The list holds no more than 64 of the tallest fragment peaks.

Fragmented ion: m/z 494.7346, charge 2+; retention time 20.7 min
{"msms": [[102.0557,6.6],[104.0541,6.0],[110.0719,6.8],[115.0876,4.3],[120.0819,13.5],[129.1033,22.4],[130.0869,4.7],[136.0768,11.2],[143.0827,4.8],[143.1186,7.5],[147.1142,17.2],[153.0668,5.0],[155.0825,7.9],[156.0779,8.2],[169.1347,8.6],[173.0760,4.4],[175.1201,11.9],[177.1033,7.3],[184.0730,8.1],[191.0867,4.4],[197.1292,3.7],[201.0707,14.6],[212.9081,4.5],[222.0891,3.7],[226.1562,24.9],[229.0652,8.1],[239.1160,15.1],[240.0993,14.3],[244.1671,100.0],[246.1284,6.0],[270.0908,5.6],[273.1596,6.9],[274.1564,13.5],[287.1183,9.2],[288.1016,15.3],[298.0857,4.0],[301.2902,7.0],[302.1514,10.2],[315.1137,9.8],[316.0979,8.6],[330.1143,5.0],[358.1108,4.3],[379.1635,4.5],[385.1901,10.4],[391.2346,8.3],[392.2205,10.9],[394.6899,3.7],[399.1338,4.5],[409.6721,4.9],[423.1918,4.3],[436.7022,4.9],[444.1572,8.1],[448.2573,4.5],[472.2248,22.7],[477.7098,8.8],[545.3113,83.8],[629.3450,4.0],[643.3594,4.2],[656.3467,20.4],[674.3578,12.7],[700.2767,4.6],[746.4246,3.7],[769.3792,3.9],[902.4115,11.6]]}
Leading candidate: NS(-18.01)MEPGFPK
Probability correct: 0.75
Not ruled out: NSME(-18.01)PGFPK (0.10)
Ion assignments for the leading candidate: 102.0557 immonium E; 104.0541 immonium M; 120.0819 immonium F; 129.1033 y1-H2O; 130.0869 y1-NH3; 147.1142 y1; 155.0825 int PG; 156.0779 a2; 173.0760 int S(-18.01)M-CO; 184.0730 b2; 201.0707 int S(-18.01)M; 226.1562 y2-H2O; 244.1671 y2; 273.1596 y5++; 287.1183 a3; 298.0857 b3-NH3; 302.1514 int PGF; 315.1137 b3; 330.1143 int S(-18.01)ME; 391.2346 y3; 394.6899 y7-NH3++; 444.1572 b4; 448.2573 y4; 545.3113 y5; 656.3467 y6-H2O; 674.3578 y6

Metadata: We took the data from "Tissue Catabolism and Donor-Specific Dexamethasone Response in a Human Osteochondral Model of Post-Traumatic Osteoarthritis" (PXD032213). The origin of the sample is Homo sapiens. The proteins were cleaved with trypsin. Setup: Q Exactive HF-X, HCD.